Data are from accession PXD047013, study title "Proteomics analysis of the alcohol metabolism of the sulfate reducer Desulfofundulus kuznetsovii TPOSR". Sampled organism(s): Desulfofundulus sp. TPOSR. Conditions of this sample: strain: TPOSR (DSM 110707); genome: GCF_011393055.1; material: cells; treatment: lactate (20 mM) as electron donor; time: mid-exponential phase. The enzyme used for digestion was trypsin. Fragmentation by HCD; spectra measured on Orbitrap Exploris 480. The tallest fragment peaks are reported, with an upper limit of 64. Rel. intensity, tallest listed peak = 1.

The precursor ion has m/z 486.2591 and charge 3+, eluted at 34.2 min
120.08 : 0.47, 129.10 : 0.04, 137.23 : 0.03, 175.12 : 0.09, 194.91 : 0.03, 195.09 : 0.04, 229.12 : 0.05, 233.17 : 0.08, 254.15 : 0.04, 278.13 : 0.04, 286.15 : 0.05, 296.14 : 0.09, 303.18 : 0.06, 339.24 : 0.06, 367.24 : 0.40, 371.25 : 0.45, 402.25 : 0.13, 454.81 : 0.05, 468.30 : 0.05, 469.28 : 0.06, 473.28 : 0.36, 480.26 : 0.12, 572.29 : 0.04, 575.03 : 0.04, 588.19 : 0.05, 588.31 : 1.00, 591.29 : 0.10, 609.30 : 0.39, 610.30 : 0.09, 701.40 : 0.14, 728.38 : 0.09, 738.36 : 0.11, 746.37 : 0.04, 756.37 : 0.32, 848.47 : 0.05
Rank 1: GHTLAEFIDAVQR - 0.90; else GHTLAEFLDAVQR - 0.05
The sequence fits with Ile and with Leu.
Modified residues: none | Chemical formula: C64H101N19O20 | Monoisotopic mass: 1455.7470 Da | Mass error: +5.8 ppm | Matched intensity: 70% | Bonds covered: 10 of 12 | Precursor neutral mass: 1455.755 Da
Peak identities for the leading candidate:
y(1): 175.12
y(2): 303.18
y(3): 402.25
y(4): 473.28
y(5): 588.31
y(6): 701.40
y(7): 848.47
b(2): 195.09
b(3): 296.14
b(5): 480.26
b(6): 609.30
b(7): 756.37
y(2)-17: 286.15
b(3)-18: 278.13
b(6)-18: 591.29
b(7)-18: 738.36
a(7): 728.38
internal-ID: 229.12
immonium F: 120.08